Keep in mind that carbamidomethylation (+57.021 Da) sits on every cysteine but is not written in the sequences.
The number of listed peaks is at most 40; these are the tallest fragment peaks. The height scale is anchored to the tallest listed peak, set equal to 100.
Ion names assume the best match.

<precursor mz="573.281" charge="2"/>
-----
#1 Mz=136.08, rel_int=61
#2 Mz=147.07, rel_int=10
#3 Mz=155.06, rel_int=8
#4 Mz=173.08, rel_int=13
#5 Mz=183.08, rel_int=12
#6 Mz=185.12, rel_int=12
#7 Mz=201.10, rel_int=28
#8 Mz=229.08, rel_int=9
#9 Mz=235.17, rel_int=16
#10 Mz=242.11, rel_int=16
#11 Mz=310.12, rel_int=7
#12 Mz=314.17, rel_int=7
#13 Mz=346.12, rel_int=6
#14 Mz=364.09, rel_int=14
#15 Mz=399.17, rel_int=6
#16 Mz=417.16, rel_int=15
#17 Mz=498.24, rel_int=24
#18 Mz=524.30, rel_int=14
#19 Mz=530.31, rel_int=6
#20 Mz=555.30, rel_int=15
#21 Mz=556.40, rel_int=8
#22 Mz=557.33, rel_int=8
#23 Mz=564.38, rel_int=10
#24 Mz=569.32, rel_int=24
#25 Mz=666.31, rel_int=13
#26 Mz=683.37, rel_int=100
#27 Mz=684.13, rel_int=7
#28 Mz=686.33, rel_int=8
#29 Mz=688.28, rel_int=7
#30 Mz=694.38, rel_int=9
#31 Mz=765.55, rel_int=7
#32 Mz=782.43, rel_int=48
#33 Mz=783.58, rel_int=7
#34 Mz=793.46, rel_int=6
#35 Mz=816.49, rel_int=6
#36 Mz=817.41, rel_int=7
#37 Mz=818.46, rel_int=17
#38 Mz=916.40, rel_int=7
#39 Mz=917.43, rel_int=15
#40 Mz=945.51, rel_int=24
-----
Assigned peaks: 683.37 = y6, 136.08 = immonium Y, 782.43 = y7, 201.10 = b2, 569.32 = y5, 945.51 = y8, 498.24 = y4, 364.09 = b3, 173.08 = a2, 666.31 = y6-NH3, 185.12 = y1, 183.08 = b2-H2O, 564.38 = precursor-H2O++, 765.55 = y7-NH3, 783.58 = y7 iso1, 346.12 = b3-H2O
Shortlist:
1) EAYVNANQAR(+10.01)	very strong, 99%
Elemental formula: C41[13C]6H74N12[15N]4O17
Calculated monoisotopic mass: 1144.5501 Da
Matched intensity: 63%
Backbone bonds with an ion: 6 of 9
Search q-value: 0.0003
Protein match: Mini-chromosome maintenance complex-binding protein (MCMBP, Q9BTE3)

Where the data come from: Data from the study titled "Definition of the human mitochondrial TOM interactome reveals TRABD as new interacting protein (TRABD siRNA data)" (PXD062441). Organism of origin: Homo sapiens. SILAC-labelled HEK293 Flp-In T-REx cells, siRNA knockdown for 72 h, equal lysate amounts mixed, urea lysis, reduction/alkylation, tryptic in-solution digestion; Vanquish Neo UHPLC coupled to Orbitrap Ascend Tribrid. Recorded for this sample: strain: HEK293 Flp-In T-REx; material: whole cell lysate; medium: SILAC DMEM high glucose with 10% dialyzed FBS; time: 72 h after siRNA transfection; silac mix: TRABD siRNA versus non-targeting siRNA. enzyme=trypsin. Measured on Orbitrap Ascend (HCD). MS2 resolution: low (0.5 m/z tolerance).